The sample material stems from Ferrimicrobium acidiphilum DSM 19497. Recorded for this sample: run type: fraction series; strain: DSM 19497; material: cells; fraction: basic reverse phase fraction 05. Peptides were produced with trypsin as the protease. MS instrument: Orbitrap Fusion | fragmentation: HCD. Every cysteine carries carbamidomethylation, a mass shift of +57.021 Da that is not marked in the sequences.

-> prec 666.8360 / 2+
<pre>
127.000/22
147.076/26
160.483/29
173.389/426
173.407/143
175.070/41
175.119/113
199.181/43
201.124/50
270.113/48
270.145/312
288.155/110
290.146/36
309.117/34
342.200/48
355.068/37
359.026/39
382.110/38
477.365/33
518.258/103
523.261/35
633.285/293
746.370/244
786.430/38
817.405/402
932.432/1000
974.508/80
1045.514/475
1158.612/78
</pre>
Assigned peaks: 175.119 (y1), 290.146 (y2), 518.258 (y4), 633.285 (y5), 746.370 (y6), 817.405 (y7), 932.432 (y8), 1045.514 (y9), 523.261 (y9^2), 175.070 (b2), 288.155 (b3), 270.145 (b3-H2O), 147.076 (a2), 201.124 (internal SL), 342.200 (internal LLD)
Leading candidate: SSLLDAIDEVDR [high, 99%]
Chemical formula: C55H93N15O23 | Error: +0.4 ppm | Matched intensity: 75% | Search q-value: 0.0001 | From protein: Iron-sulfur cluster carrier protein (FEAC_12760, A0A0D8FV14) | Protein positions: 65-76 | Species: Ferrimicrobium acidiphilum | Order not fixed by the main ion series: E9-V10